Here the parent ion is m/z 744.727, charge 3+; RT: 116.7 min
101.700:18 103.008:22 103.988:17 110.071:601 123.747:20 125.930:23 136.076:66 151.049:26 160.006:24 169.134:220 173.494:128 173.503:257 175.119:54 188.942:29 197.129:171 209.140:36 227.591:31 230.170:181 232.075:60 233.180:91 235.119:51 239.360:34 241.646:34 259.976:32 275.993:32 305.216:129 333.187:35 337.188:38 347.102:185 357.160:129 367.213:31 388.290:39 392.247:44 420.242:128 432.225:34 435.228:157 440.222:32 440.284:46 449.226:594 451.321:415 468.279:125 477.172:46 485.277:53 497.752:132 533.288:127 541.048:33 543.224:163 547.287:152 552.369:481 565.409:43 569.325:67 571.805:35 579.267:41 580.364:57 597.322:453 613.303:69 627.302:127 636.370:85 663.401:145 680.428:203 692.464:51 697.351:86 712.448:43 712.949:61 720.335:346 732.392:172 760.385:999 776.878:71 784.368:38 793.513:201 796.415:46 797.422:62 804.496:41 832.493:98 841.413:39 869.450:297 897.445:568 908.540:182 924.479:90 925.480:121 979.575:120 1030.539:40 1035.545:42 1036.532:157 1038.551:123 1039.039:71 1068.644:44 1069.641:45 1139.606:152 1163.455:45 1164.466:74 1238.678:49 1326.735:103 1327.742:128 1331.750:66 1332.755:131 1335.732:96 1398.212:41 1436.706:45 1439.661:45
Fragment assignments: 451.321 is y1 +K[+304.2071] | 552.369 is y2 +T | 680.428 is y3 +Q | 793.513 is y4 +L | 908.540 is y5 +D | 979.575 is y6 +A | 1139.606 is y7 +C[+57.0215] | 1238.678 is y8 +V | 1335.732 is y9 +P | 468.279 is b1 +[+304.2071]-Y | 597.322 is b2 +E | 760.385 is b3 +Y | 897.445 is b4 +H | 449.226 is b4^2+ | 497.752 is b5^2+ +P | 547.287 is b6^2+ +V | 627.302 is b7^2+ +C[+57.0215] | 1439.661 is b9 +AD | 720.335 is b9^2+ | 776.878 is b10^2+ +L | 663.401 is y3-NH3 | 440.222 is b4-H2O^2+ | 440.284 is a1 | 569.325 is a2 | 732.392 is a3 | 869.450 is a4 | 169.134 is internal-PV-CO | 197.129 is internal-PV | 232.075 is internal-C[+57.0215]A | 235.119 is internal-HP | 347.102 is internal-C[+57.0215]AD | 357.160 is internal-PVC[+57.0215] | 543.224 is internal-PVC[+57.0215]AD | 110.071 is immonium H | 136.076 is immonium Y | 305.216 is tag ion
Possible identities:
  [+304.2071]-YEYHPVC[+57.0215]ADLQTK[+304.2071]: high, 99%
Mods: a TMTpro tag on the N-terminus, carbamidomethylation on C7 and a TMTpro tag on K13
Formula: C88[13C]14H156N20[15N]4O29S
Calculated monoisotopic mass: 2231.1542 Da
Intensity explained: 66%
Cleavages seen: 12 of 12
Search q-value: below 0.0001
From protein: MICOS complex subunit Mic19 (Chchd3, Q9CRB9)
Protein positions: 177-189
Species: Mus musculus
Observed mass: 2231.159 Da
Order not shown by the fragments: none

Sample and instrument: Derived from Mus musculus. The enzyme used for digestion was trypsin. Peptides were fragmented with HCD and the spectra were recorded on Orbitrap Fusion.